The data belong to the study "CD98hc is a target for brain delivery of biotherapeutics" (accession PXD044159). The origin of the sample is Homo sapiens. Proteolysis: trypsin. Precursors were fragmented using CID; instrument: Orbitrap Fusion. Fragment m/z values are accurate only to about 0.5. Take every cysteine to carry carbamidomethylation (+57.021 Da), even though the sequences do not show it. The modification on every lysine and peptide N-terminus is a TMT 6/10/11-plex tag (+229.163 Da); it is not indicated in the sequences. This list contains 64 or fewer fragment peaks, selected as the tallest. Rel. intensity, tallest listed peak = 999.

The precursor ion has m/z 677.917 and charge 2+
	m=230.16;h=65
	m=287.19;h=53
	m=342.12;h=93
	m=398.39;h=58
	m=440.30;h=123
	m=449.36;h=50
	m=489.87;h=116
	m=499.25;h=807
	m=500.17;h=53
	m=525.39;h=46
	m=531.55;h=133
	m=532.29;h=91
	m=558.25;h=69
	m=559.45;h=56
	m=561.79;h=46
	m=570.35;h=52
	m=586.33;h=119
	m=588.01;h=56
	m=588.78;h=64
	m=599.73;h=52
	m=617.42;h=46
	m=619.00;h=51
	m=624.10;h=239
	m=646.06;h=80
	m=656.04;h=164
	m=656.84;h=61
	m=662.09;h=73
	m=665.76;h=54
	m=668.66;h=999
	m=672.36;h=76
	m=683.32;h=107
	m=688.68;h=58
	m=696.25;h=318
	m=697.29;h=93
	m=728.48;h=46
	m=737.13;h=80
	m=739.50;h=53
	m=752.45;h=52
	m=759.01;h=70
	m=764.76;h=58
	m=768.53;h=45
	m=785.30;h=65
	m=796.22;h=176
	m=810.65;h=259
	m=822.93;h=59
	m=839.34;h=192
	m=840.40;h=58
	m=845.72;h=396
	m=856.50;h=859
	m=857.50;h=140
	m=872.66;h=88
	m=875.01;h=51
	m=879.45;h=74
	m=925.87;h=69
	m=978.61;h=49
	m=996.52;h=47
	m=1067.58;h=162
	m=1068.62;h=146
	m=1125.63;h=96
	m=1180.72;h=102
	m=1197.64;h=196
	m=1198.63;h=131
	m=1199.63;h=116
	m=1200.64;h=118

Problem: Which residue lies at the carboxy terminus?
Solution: The residue is arginine (R).

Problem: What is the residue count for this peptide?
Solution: Length: 11 residues.

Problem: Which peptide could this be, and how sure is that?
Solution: GPDALLTVALR
Match confidence: confident, 99%

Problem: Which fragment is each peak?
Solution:
precursor-H2O++ 668.66
y8+ 856.50
b3+ 499.25
b9+ 1067.58
y10+ 1068.62
y8+ M+1 857.50
y4-H2O+ 440.30
b5+ 683.32
b10+ 1180.72
y3-NH3+ 342.12
y6+ 672.36
b7-H2O+ 879.45
b3+ M+1 500.17
b1+ 287.19
b4+ 570.35
b8-H2O+ 978.61
b8+ 996.52

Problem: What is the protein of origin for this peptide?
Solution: Rap guanine nucleotide exchange factor 3 (RAPGEF3, O95398), residues 212 to 222.